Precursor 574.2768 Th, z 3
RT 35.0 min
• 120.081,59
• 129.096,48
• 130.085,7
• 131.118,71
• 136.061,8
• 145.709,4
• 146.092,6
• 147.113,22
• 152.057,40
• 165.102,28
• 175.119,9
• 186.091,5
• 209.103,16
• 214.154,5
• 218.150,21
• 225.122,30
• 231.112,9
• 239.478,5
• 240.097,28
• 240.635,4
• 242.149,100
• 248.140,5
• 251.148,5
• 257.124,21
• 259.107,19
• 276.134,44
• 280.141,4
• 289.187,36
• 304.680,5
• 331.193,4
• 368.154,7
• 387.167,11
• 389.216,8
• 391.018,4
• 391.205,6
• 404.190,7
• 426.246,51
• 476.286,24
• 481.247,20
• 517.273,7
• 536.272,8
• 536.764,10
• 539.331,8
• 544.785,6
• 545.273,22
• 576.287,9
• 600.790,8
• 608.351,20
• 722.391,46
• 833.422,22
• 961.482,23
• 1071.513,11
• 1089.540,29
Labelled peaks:
b2: 242.149
imm. F: 120.081
y4: 426.246
y7-H3PO4: 722.391
internal-QF: 276.134
y3: 289.187
b2-NH3: 225.122
y1: 147.113
internal-QQ: 257.124
y2: 218.150
y6-H3PO4: 608.351
internal-HA: 209.103
b3: 389.216
y5: 539.331
y1-NH3: 130.085
internal-QFQ: 404.190
b4: 517.273
a2: 214.154
internal-QF-CO: 248.140
y6-H3PO4 2+: 304.680
internal-IH: 251.148
internal-HAA: 280.141
Peptide call: LQFQQQQNS[Phospho]IHAAK
Assignment confidence: 99%
Modifications: phosphorylation on S9
Calculated mass: 1719.8094 Da
Error: -0.5 ppm
Protein's organism: Homo sapiens
Observed mass: 1719.809 Da
Stretches of unproven order: L1-Q2, Q5-S9

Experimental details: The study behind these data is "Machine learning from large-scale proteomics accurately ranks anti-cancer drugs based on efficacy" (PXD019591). Sampled organism(s): Homo sapiens. Recorded for this sample: material: cancer cell line. Enzyme used for proteolysis: trypsin. Instrument for these spectra: Q Exactive Plus.